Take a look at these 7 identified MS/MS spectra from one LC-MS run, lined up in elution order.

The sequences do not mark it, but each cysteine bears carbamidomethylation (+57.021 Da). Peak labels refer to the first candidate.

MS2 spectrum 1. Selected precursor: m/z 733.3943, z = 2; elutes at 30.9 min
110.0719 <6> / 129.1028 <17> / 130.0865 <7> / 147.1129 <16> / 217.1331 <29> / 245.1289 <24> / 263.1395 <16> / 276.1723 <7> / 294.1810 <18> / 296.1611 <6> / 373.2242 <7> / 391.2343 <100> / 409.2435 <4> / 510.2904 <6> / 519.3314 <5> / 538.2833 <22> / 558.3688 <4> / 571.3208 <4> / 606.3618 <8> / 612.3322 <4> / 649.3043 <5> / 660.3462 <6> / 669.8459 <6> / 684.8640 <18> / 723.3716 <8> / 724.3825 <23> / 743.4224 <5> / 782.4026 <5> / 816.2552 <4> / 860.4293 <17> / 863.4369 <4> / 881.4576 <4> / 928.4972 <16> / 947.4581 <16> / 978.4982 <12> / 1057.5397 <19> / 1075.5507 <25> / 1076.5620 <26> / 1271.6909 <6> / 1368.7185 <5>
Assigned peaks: 147.1129 [y1] | 294.1810 [y2] | 391.2343 [y3] | 519.3314 [y4] | 606.3618 [y5] | 743.4224 [y6] | 928.4972 [y8] | 1057.5397 [y9] | 1271.6909 [y11] | 1368.7185 [y12] | 684.8640 [y12 2+] | 296.1611 [b3] | 409.2435 [b4] | 538.2833 [b5] | 723.3716 [b7] | 860.4293 [b8] | 947.4581 [b9] | 1075.5507 [b10] | 660.3462 [b12 2+] | 129.1028 [y1-H2O] | 130.0865 [y1-NH3] | 276.1723 [y2-H2O] | 373.2242 [y3-H2O] | 510.2904 [a5] | 724.3825 [precursor-H2O 2+] | 217.1331 [internal PF-CO] | 245.1289 [internal PF] | 110.0719 [H immonium] | 1076.5620 [b10 M+1]
Top hit: PPTLEGQHSKPFK
Match confidence: 99%
Precursor mass error: +1.0 ppm

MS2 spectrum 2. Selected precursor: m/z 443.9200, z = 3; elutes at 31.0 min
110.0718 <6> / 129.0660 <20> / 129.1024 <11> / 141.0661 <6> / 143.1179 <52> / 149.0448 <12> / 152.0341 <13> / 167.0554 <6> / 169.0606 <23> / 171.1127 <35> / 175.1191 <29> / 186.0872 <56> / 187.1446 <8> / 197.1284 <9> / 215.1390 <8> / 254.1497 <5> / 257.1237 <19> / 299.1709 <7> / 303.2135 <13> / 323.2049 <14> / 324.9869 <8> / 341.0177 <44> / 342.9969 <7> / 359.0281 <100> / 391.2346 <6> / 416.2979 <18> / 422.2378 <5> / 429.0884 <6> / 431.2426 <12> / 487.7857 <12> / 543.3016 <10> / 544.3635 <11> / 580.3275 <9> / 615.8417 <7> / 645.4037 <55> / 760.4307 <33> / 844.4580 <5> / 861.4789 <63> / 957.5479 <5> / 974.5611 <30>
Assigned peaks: 175.1191 [y1] | 303.2135 [y2] | 416.2979 [y3] | 645.4037 [y5] | 323.2049 [y5 2+] | 760.4307 [y6] | 861.4789 [y7] | 431.2426 [y7 2+] | 974.5611 [y8] | 487.7857 [y8 2+] | 580.3275 [y10 2+] | 615.8417 [y11 2+] | 171.1127 [b2] | 844.4580 [y7-NH3] | 422.2378 [y7-H2O 2+] | 543.3016 [y9-NH3 2+] | 143.1179 [a2] | 129.0660 [internal AG] | 186.0872 [internal GQ] | 187.1446 [internal LT-CO] | 197.1284 [internal LT-H2O] | 215.1390 [internal LT] | 257.1237 [internal AGQ] | 299.1709 [internal GQL]
Top hit: VAGQLTDTQIKR
Match confidence: 99%
Precursor mass error: -2.3 ppm

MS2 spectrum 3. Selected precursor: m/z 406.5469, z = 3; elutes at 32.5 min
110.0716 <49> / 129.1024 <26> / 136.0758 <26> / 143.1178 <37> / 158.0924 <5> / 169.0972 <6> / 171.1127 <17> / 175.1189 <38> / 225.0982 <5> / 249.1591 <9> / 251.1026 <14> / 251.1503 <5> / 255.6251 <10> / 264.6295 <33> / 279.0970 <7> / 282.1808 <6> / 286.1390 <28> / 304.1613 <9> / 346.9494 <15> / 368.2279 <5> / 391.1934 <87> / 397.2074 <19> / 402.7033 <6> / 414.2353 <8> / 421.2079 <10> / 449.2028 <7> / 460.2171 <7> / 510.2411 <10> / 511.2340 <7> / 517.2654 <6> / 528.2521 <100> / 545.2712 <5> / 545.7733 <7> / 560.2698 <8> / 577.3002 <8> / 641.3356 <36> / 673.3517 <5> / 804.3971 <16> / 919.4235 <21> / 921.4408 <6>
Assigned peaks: 175.1189 [y1] | 304.1613 [y2] | 391.1934 [y3] | 528.2521 [y4] | 264.6295 [y4 2+] | 641.3356 [y5] | 804.3971 [y6] | 402.7033 [y6 2+] | 919.4235 [y7] | 460.2171 [y7 2+] | 545.2712 [y9 2+] | 414.2353 [b4] | 577.3002 [b5] | 158.0924 [y1-NH3] | 510.2411 [y4-H2O] | 255.6251 [y4-H2O 2+] | 169.0972 [b2-NH3] | 282.1808 [b3-NH3] | 397.2074 [b4-NH3] | 560.2698 [b5-NH3] | 673.3517 [b6-NH3] | 143.1178 [internal GL-CO] | 171.1127 [internal GL] | 225.0982 [internal HS] | 251.1026 [internal DY-CO] | 251.1503 [internal LH] | 279.0970 [internal DY] | 286.1390 [internal GLD] | 449.2028 [internal GLDY] | 110.0716 [H immonium] | 136.0758 [Y immonium] | 545.7733 [y9 2+ M+1]
Top hit: KGLDYLHSER
Match confidence: 99%
Precursor mass error: -1.0 ppm

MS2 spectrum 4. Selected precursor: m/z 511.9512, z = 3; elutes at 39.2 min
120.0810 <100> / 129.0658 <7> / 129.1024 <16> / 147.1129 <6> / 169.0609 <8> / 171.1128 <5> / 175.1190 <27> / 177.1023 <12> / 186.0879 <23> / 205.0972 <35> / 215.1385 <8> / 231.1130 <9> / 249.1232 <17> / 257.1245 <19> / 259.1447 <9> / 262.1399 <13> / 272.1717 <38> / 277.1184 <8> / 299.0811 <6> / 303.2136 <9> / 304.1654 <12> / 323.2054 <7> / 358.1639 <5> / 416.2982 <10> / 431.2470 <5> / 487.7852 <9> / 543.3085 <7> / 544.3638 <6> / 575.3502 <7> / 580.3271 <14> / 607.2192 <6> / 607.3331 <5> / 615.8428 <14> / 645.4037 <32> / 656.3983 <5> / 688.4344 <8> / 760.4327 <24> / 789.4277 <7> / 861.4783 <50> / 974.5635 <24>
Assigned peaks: 175.1190 [y1] | 303.2136 [y2] | 416.2982 [y3] | 645.4037 [y5] | 323.2054 [y5 2+] | 760.4327 [y6] | 861.4783 [y7] | 431.2470 [y7 2+] | 974.5635 [y8] | 487.7852 [y8 2+] | 580.3271 [y10 2+] | 615.8428 [y11 2+] | 205.0972 [b2] | 304.1654 [b3] | 607.3331 [y11-NH3 2+] | 177.1023 [a2] | 129.0658 [internal AG] | 171.1128 [internal VA] | 186.0879 [internal GQ] | 215.1385 [internal LT] | 257.1245 [internal AGQ] | 120.0810 [F immonium]
Top hit: FGVAGQLTDTQIKR
Match confidence: 99%
Precursor mass error: +0.4 ppm

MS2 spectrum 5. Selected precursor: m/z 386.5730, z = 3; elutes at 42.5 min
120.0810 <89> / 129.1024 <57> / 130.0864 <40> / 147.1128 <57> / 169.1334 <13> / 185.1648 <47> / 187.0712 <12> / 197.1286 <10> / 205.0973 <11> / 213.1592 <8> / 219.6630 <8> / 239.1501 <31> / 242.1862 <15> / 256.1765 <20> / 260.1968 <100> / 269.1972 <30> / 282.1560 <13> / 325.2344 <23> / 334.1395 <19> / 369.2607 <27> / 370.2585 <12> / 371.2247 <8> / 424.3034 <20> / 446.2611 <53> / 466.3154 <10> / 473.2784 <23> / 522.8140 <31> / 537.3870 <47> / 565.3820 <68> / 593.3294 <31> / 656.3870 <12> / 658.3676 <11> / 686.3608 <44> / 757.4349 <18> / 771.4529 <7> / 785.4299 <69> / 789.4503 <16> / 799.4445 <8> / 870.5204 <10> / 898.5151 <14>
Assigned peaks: 147.1128 [y1] | 260.1968 [y2] | 446.2611 [y4] | 593.3294 [y5] | 789.4503 [y7] | 473.2784 [y8 2+] | 522.8140 [y9 2+] | 213.1592 [b2] | 369.2607 [b3] | 466.3154 [b4] | 565.3820 [b5] | 898.5151 [b8] | 129.1024 [y1-H2O] | 130.0864 [y1-NH3] | 242.1862 [y2-H2O] | 371.2247 [y3-H2O] | 185.1648 [a2] | 537.3870 [a5] | 870.5204 [a8] | 169.1334 [internal PV-CO] | 187.0712 [internal GE] | 197.1286 [internal PV] | 205.0973 [internal FG] | 256.1765 [internal VR] | 334.1395 [internal FGE] | 120.0810 [F immonium]
Top hit: LVRPVFGELK
Match confidence: 99%
Precursor mass error: +0.3 ppm

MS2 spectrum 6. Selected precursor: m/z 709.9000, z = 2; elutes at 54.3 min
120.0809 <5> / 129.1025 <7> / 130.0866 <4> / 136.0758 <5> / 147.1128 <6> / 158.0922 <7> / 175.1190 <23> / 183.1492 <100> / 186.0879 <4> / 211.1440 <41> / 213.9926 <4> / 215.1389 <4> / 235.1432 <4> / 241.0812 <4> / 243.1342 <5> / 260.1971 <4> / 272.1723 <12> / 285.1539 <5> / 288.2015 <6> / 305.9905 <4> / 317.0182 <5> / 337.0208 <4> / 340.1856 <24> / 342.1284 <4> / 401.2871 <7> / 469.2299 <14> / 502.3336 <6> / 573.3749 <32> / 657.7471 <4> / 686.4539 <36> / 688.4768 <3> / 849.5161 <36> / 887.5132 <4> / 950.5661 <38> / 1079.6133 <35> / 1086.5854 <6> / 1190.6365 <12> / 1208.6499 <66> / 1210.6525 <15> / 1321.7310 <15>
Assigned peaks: 175.1190 [y1] | 288.2015 [y2] | 401.2871 [y3] | 502.3336 [y4] | 573.3749 [y5] | 686.4539 [y6] | 849.5161 [y7] | 950.5661 [y8] | 1079.6133 [y9] | 1208.6499 [y10] | 1321.7310 [y11] | 211.1440 [b2] | 340.1856 [b3] | 469.2299 [b4] | 158.0922 [y1-NH3] | 1190.6365 [y10-H2O] | 183.1492 [a2] | 215.1389 [internal TI] | 243.1342 [internal LE] | 136.0758 [Y immonium]
Top hit: PLEETYIATILR
Match confidence: 99%
Precursor mass error: +2.7 ppm

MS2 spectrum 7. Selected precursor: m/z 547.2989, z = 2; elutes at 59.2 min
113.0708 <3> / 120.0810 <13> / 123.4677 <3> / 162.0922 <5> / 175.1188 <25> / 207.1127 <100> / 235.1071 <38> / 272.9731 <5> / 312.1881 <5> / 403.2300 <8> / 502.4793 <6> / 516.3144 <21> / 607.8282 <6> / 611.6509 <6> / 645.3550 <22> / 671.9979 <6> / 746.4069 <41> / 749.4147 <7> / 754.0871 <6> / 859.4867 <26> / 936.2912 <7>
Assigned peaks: 175.1188 [y1] | 403.2300 [y3] | 516.3144 [y4] | 645.3550 [y5] | 746.4069 [y6] | 859.4867 [y7] | 235.1071 [b2] | 207.1127 [a2] | 120.0810 [F immonium]
Top hit: SFLTELIDR
Match confidence: 99%
Precursor mass error: +1.6 ppm

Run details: Sample origin: Homo sapiens. Fragmentation used: HCD.